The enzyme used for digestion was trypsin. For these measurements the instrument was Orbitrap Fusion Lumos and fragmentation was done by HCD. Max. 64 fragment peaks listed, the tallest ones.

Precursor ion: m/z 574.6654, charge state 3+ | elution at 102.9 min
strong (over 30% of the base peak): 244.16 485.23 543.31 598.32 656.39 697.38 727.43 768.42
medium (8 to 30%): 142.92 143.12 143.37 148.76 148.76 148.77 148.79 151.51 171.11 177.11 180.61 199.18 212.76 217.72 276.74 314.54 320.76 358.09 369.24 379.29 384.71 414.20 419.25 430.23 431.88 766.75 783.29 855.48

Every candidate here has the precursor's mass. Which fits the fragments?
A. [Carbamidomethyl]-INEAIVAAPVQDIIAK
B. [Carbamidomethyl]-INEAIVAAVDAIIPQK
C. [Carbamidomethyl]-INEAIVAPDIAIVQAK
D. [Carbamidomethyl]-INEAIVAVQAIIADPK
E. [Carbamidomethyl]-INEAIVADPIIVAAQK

Best fit: D
Tally of matched b and y ions: 6 for A, 6 for B, 6 for C, 12 for D and 6 for E.

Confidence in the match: 90%
Assignments: 244.16 = y2 | 598.32 = b5 | 727.43 = y7 | 768.42 = b7 | 697.38 = b6 | 485.23 = b4 | 656.39 = y6 | 543.31 = y5 | 855.48 = y8 | 414.20 = b3 | 143.12 = a1 | 171.11 = b1 | 430.23 = y4 | 419.25 = y8-18^2